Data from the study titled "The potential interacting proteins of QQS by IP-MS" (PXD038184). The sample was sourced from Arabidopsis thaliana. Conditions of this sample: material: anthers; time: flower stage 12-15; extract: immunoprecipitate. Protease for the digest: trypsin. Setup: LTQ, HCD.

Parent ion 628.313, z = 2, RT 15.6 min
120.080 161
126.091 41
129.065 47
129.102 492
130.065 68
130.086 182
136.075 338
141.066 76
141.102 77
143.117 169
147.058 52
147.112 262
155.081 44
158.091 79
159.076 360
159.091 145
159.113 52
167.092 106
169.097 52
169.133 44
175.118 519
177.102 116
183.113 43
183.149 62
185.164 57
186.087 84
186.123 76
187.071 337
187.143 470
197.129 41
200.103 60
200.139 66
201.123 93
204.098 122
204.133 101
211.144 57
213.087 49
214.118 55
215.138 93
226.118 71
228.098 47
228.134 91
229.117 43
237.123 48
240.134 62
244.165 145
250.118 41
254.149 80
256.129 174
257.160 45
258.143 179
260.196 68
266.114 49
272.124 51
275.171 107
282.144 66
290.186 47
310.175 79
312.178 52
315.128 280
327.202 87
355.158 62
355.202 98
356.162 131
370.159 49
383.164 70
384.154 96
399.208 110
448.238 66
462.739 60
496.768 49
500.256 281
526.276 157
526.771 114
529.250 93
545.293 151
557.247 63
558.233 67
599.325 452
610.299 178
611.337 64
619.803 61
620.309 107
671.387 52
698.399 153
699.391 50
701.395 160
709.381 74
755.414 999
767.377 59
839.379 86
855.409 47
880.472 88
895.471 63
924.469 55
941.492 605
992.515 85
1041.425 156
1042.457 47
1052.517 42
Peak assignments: y1 = 175.118 | y2 = 312.178 | y3 = 399.208 | y4 = 500.256 | y5 = 599.325 | y6 = 698.399 | y7 = 755.414 | y8 = 941.492 | b2 = 187.071 | b3 = 315.128 | b5 = 558.233 | y1-17 = 158.091 | y8-17 = 924.469 | y8-17^2 = 462.739 | y9-17 = 1052.517 | y9-18^2 = 526.276 | y9-17^2 = 526.771 | a2 = 159.076 | parent-17^2 = 619.803 | immonium W = 159.091
Interpretation: DAQWGVVTSHR, probability 0.99
Modified residues: none
Molecular formula: C54H82N18O17
Calculated mass: 1254.6105 Da
Share of listed intensity explained: 39%
Bond coverage: 9 of 10
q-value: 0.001
Neutral mass: 1254.611 Da
Order not fixed by the main ion series: D1-A2